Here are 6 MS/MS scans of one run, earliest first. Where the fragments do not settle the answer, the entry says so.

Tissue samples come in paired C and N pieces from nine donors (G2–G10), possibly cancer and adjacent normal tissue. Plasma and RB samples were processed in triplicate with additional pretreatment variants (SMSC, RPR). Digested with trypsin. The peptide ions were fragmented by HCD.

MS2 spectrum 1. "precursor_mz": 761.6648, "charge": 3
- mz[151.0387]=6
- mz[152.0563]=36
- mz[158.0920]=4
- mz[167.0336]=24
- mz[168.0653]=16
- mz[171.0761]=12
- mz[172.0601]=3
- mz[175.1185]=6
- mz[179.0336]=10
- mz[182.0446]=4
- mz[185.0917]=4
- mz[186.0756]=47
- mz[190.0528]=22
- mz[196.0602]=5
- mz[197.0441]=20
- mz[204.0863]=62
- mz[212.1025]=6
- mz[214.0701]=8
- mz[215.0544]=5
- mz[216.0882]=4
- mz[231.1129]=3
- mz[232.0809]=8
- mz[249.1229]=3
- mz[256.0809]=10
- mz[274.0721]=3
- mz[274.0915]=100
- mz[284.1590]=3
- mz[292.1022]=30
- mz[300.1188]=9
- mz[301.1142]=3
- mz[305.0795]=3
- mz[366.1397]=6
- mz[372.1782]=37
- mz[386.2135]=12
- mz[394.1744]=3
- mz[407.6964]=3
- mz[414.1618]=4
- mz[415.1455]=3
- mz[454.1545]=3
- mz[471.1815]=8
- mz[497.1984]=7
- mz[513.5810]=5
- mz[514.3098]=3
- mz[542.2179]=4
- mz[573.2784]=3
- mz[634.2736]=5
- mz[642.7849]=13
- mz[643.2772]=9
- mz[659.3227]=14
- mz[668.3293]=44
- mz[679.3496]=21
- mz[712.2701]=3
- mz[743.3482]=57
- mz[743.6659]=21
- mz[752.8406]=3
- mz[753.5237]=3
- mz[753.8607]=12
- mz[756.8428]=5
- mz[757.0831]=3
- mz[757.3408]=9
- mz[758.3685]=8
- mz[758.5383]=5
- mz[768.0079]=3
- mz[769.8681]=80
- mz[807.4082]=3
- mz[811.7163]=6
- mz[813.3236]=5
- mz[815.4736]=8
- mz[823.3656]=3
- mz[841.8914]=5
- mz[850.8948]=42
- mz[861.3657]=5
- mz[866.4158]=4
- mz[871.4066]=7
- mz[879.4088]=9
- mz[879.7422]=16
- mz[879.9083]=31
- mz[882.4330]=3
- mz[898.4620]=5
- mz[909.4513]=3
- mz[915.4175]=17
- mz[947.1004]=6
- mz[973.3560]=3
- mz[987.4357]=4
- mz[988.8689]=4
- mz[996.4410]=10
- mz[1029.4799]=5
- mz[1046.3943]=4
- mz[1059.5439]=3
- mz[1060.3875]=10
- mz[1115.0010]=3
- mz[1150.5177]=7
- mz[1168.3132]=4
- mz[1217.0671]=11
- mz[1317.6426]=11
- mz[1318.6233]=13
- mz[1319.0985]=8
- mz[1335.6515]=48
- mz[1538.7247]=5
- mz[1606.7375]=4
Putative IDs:
* EFEDSTLKPNR, carrying O-linked sugar of composition HexNAc1Hex1NeuAc2 (+947.323 Da) at an undetermined site [0.90]
Marked peaks: y1 +R 175.12, y3 +PN 386.21, y4 +K 514.31, y7 +STL 815.47, y9 +ED 1059.54, y1-17 158.09, b9-18 1029.48, a2 249.12, oxonium HexNAc-2H2O 168.07, oxonium HexNAc-H2O 186.08, oxonium HexNAc 204.09, oxonium NeuAc-H2O 274.09, oxonium NeuAc 292.10, oxonium HexHexNAc 366.14, Y1(3+) 513.58, Y0(2+) 668.33, Y1(2+) 769.87, Y0 1335.65, Y1 1538.72

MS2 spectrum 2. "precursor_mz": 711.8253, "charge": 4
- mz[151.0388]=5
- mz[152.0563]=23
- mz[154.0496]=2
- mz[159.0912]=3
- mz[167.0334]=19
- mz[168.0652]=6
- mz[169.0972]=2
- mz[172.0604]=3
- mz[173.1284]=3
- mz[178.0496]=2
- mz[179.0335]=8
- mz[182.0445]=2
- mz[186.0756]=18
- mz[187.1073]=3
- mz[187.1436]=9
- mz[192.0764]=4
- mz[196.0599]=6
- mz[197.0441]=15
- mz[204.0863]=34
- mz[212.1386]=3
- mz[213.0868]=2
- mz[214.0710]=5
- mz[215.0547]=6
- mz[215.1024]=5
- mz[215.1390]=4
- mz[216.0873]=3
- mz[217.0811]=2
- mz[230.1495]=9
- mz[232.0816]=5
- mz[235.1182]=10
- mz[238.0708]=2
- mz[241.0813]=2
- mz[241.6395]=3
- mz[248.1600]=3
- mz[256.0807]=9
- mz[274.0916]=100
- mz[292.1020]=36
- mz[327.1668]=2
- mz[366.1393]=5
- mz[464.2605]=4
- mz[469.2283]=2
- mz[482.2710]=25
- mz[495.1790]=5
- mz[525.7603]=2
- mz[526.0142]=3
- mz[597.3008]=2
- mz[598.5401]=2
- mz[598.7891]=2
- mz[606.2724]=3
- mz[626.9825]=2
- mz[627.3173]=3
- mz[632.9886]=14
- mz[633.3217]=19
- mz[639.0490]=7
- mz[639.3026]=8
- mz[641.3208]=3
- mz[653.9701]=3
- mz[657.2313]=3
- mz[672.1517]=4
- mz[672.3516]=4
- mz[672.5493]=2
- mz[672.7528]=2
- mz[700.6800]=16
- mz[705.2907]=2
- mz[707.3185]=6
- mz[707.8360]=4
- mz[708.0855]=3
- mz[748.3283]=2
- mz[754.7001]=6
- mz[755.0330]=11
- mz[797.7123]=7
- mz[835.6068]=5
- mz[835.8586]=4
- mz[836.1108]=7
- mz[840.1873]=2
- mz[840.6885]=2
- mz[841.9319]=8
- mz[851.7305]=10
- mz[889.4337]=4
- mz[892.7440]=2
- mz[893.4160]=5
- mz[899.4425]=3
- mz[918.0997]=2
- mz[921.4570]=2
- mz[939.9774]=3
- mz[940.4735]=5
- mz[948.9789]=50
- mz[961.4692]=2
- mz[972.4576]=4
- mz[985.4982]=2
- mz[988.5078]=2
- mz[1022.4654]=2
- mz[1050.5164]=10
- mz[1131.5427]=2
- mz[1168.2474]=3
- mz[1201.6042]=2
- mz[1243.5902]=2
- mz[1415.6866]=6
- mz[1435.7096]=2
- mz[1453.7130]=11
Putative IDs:
* VDTKPLEESSTLDPHTK, carrying O-linked sugar of composition HexNAc1Hex1NeuAc2 (+947.323 Da) at an undetermined site [0.90]
Marked peaks: y2 +TK 248.16, y4 +PH 482.27, y4(2+) 241.64, y5 +D 597.30, y9 985.50, y13 1453.71, y15(2+) +TK 841.93, y16(2+) +D 899.44, b2 +VD 215.10, b13 1415.69, y2-18 230.15, y4-18 464.26, y13-18 1435.71, a2 187.11, oxonium HexNAc-2H2O 168.07, oxonium HexNAc-H2O 186.08, oxonium HexNAc 204.09, oxonium NeuAc-H2O 274.09, oxonium NeuAc 292.10, oxonium HexHexNAc 366.14, Y1(4+) 525.76, Y0(3+) 632.99, oxonium HexHexNAcNeuAc 657.23, Y1(3+) 700.68, Y0(2+) 948.98, Y1(2+) 1050.52, internal TL-28 187.14, internal DP 213.09, internal TL 215.14, internal DT 217.08, internal PH 235.12, internal PLEE 469.23, Y1(4+) 13C 526.01, Y0(3+) 13C 633.32

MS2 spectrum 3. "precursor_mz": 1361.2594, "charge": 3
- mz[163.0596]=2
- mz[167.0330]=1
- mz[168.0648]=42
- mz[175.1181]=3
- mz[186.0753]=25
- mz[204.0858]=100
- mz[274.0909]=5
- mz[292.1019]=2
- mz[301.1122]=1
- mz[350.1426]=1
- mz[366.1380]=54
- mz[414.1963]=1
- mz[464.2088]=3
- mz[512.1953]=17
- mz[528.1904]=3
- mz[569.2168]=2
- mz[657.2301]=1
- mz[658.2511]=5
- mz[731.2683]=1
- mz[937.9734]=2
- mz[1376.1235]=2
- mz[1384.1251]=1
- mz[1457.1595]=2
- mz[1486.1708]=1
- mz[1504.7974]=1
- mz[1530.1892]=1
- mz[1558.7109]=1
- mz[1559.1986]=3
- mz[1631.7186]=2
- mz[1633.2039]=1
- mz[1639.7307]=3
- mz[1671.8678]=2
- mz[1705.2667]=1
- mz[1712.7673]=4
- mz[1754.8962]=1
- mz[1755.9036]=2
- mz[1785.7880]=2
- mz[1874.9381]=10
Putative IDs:
* GDQLILNLNNISSDR plus an N-glycan near 2409 Da; its composition is open, taking the precursor as the M+1 isotope peak [0.90]
Marked peaks: y1 +R 175.12, y4 +SSD 464.21, b3 +GDQ 301.11, b4 +L 414.20, oxonium HexNAc-2H2O 168.06, oxonium HexNAc-H2O 186.08, oxonium HexNAc 204.09, oxonium NeuAc-H2O 274.09, oxonium NeuAc 292.10, oxonium HexHexNAc 366.14, oxonium HexHexNAcFuc 512.20, oxonium Hex2HexNAc 528.19, oxonium HexHexNAcNeuAc 657.23, Y1(2+) 937.97, Y0 1671.87, Y1 1874.94

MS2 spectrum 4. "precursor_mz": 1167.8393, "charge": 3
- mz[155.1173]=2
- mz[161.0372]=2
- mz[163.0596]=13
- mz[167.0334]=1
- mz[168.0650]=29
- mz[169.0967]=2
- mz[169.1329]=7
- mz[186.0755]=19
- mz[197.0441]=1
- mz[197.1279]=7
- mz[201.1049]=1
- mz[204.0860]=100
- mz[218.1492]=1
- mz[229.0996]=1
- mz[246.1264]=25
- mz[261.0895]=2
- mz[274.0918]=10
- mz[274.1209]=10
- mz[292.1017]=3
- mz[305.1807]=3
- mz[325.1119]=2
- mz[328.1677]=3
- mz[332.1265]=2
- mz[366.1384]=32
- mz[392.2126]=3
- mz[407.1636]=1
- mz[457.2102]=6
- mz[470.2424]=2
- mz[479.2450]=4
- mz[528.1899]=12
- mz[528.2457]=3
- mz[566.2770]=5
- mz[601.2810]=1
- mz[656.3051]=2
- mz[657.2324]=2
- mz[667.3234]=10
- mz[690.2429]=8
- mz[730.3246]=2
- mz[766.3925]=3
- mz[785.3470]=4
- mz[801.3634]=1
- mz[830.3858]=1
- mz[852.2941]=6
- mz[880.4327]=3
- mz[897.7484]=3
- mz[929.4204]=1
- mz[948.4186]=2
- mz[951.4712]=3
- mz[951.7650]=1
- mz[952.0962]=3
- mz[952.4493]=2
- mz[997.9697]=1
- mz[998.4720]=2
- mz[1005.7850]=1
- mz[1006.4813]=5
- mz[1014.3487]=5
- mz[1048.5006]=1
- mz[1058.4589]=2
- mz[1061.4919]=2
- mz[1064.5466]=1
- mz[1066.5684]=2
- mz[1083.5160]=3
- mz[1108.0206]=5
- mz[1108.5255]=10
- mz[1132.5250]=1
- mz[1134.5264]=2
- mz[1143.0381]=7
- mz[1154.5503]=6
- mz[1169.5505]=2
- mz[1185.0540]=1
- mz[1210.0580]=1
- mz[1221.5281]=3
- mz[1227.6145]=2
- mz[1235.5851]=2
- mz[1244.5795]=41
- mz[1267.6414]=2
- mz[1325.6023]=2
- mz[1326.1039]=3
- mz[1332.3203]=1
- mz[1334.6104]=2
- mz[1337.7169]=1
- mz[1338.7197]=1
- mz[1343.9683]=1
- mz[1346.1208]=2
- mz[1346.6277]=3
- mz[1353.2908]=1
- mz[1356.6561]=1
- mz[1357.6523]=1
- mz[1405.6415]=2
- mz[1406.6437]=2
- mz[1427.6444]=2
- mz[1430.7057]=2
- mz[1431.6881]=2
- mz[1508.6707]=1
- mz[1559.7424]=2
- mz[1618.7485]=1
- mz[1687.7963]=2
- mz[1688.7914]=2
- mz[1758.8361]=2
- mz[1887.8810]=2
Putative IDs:
* C[Carbamidomethyl]IPVMEAQEYIANVTSSSSAK plus an N-glycan near 1216 Da; its composition is open [0.90]
Marked peaks: y2 +AK 218.15, y3 +S 305.18, y4 +S 392.21, y5 +S 479.25, y6 +S 566.28, y7 +T 667.32, y8 +V 766.39, y9 +N 880.43, y10 +A 951.47, y11 +I 1064.55, y12 +Y 1227.61, y13 +E 1356.66, y19(2+) 1006.48, b2 +C[Carbamidomethyl]I 274.12, b4 +PV 470.24, b5 +M 601.28, b6 +E 730.32, b7 +A 801.36, b8 +Q 929.42, b9 +E 1058.46, b10 +Y 1221.53, b11 +I 1334.61, b12 +A 1405.64, b14 +NV 1618.75, y19-17(2+) 997.97, a2 246.13, oxonium HexNAc-2H2O 168.07, oxonium HexNAc-H2O 186.08, oxonium HexNAc 204.09, oxonium HexHexNAc 366.14, oxonium Hex2HexNAc 528.19, Y2(3+) 897.75, Y3(3+) 951.77, Y4(3+) 1005.79, Y0(2+) 1143.04, Y1(2+) 1244.58, Y2(2+) 1346.12, internal PV-28 169.13, internal PV 197.13, internal ME 261.09, internal PVM 328.17, internal MEA 332.13, internal PVME 457.21, internal PVMEA 528.25, internal PVMEAQ 656.31, Y3(3+) 13C 952.10, y19-17(2+) 13C 998.47, Y2(2+) 13C 1346.63, y13 13C 1357.65, b12 13C 1406.64

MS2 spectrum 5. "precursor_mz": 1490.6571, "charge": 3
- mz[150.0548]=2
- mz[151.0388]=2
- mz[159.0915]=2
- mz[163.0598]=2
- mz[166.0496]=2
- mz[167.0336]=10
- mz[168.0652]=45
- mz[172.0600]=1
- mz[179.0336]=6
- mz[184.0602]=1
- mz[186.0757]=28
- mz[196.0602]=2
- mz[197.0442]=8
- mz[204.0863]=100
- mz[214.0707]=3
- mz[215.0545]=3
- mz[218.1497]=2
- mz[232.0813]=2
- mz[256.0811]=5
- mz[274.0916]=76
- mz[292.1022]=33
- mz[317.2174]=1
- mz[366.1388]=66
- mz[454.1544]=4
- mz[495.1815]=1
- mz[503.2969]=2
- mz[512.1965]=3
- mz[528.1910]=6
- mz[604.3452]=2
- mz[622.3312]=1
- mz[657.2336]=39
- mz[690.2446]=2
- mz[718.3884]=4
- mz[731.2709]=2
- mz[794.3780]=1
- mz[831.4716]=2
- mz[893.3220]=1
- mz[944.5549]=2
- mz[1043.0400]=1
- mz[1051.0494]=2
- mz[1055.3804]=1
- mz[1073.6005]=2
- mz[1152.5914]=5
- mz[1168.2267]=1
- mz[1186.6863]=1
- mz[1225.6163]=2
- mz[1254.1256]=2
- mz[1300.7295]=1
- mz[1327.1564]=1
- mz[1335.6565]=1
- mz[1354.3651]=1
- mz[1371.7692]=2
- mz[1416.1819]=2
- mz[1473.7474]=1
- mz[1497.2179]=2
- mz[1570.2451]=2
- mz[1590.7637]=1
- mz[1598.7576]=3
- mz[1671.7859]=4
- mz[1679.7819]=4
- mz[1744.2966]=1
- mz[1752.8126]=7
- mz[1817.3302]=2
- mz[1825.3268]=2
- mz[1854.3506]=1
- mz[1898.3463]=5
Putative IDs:
* VLSNNSDANLELINTWVAK plus an N-glycan near 2368 Da; its composition is open, taking the precursor as the M+1 isotope peak [0.90]
Marked peaks: y2 +AK 218.15, y3 +V 317.22, y4 +W 503.30, y5 +T 604.35, y6 +N 718.39, y7 +I 831.47, y8 +L 944.55, y9 +E 1073.60, y10 +L 1186.69, y11 +N 1300.73, y12 +A 1371.77, oxonium HexNAc-2H2O 168.07, oxonium HexNAc-H2O 186.08, oxonium HexNAc 204.09, oxonium NeuAc-H2O 274.09, oxonium NeuAc 292.10, oxonium HexHexNAc 366.14, oxonium HexHexNAcFuc 512.20, oxonium Hex2HexNAc 528.19, oxonium HexHexNAcNeuAc 657.23, Y0(2+) 1051.05, Y1(2+) 1152.59, Y1+Fuc(2+) 1225.62, Y2(2+) 1254.13, Y2+Fuc(2+) 1327.16, Y4(2+) 1416.18, Y5(2+) 1497.22, imm W 159.09

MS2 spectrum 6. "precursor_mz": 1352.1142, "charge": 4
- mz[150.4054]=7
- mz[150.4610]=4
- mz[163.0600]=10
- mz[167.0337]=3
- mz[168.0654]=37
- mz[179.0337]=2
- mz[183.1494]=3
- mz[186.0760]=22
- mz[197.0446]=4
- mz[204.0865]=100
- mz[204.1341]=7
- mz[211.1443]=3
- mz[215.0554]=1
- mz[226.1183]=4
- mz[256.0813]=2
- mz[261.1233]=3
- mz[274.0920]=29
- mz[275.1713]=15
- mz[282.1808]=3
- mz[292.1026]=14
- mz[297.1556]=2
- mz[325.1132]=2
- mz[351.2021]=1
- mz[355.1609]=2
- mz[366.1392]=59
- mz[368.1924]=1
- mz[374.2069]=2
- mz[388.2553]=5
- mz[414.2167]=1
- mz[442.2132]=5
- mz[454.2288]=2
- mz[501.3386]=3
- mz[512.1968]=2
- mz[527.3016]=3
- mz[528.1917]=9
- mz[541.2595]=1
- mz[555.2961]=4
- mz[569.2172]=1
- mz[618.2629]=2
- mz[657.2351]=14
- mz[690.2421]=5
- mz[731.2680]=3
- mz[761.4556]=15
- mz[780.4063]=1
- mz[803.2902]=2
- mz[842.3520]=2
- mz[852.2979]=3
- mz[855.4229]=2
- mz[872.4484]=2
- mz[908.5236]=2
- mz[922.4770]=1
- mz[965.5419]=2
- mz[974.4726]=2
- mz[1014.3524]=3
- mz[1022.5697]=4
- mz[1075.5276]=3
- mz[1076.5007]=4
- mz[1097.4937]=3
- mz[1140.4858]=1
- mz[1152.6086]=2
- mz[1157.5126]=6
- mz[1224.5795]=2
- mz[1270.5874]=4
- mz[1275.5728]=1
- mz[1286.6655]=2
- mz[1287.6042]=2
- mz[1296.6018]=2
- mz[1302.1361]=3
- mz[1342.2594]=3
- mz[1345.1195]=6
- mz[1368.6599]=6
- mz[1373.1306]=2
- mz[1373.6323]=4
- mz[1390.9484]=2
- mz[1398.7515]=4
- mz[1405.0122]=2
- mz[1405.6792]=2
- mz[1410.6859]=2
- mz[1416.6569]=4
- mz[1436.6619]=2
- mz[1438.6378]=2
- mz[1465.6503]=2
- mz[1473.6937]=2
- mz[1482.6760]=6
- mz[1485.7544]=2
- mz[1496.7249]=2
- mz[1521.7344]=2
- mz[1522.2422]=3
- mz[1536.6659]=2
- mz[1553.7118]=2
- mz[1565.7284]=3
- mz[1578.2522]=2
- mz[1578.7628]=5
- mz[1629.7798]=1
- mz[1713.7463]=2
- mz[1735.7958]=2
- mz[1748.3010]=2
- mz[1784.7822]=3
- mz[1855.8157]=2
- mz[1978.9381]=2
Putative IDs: unidentified